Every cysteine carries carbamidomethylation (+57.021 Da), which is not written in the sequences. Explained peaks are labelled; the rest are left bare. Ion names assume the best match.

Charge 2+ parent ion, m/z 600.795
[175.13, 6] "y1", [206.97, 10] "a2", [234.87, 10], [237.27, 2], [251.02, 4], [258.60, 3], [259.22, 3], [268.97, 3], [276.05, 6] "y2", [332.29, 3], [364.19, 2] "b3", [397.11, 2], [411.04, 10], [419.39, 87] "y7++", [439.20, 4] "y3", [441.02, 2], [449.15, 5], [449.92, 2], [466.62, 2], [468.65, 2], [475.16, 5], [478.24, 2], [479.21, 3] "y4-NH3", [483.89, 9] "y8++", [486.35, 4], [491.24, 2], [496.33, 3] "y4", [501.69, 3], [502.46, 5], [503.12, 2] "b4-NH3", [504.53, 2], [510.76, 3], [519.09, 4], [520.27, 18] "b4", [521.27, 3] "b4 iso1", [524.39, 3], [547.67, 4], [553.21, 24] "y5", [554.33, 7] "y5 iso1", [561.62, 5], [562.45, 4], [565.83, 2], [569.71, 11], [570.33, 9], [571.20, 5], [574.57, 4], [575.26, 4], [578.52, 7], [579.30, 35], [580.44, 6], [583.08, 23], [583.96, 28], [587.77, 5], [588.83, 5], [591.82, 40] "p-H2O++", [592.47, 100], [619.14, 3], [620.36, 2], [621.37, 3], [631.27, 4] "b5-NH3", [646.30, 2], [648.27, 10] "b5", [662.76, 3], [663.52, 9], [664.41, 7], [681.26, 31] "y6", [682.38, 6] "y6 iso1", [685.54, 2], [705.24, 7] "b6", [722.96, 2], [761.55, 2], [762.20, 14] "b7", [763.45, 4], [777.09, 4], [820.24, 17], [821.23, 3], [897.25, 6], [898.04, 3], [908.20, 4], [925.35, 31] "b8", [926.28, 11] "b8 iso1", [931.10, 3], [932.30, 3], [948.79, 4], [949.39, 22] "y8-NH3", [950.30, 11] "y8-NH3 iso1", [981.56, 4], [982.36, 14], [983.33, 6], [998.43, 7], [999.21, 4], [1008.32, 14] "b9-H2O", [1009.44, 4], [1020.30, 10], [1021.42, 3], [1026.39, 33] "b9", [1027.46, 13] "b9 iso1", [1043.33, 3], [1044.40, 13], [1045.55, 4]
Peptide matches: {"YAERQGGYTR": "confident"}
Modifications: none; Explained intensity: 46%; Cleavages seen: 8 of 9; Protein match: Large ribosomal subunit protein bL17 (rplQ, A0A2T5IP66); Residues: 97-106; Protein's organism: Trichococcus patagoniensis; Measured neutral mass: 1199.575 Da; Order not fixed by the main ion series: Y1-A2

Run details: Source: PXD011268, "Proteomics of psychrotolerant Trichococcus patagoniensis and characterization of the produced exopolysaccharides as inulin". Taxon: Trichococcus patagoniensis. Protease: trypsin. Tandem mass spectra were obtained on LTQ Orbitrap by means of CID fragmentation. The fragment scans are low resolution (about ±0.5 m/z).